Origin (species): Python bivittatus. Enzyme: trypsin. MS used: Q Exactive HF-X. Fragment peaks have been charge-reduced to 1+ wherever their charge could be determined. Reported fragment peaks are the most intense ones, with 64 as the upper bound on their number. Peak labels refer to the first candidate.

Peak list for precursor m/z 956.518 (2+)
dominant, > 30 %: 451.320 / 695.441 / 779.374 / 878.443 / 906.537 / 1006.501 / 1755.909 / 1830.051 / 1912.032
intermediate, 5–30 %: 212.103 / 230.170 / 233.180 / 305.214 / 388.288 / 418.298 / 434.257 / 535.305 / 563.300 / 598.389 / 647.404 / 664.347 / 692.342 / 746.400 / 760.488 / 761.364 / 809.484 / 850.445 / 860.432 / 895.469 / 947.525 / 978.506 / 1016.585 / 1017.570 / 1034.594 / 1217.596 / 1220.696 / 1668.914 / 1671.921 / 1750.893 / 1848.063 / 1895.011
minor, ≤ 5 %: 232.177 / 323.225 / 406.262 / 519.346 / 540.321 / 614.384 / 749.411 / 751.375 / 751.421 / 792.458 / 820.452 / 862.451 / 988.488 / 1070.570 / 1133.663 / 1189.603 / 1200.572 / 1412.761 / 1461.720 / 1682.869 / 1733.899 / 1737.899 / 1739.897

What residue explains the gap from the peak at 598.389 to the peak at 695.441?
gap=97.052; residue=proline (P); residue mass=97.053

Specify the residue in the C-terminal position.
Lysine, K.

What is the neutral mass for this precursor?
The m/z less the proton mass (1.00728), all multiplied by 2, is 1911.021 Da.

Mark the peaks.
y1 = 451.320, y2 = 598.389, y3 = 695.441, y4 = 809.484, y5 = 906.537, y6 = 1034.594, y7 = 1133.663, y8 = 1220.696, b1 = 434.257, b2 = 563.300, b3 = 692.342, b4 = 779.374, b5 = 878.443, b6 = 1006.501, b8 = 1217.596, b10 = 1461.720, y4-NH3 = 792.458, y6-NH3 = 1017.570, b4-H2O = 761.364, b5-H2O = 860.432, b6-H2O = 988.488, b8-NH3 = 1200.572, a1 = 406.262, a2 = 535.305, a3 = 664.347, a4 = 751.375, a5 = 850.445, a6 = 978.506, a8 = 1189.603, p = 1912.032, internal PN = 212.103, whole tag = 305.214

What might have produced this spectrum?
[+304.2071]-EEESVQPNPFK[+304.2071], almost certain, 99%

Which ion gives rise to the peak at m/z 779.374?
m/z 779.374 is b4: the first 4 residues (EEES), charge 1+.

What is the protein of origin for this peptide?
Muscular LMNA-interacting protein isoform X1 (MLIP, A0A9F3QTV9), residues 856 to 866.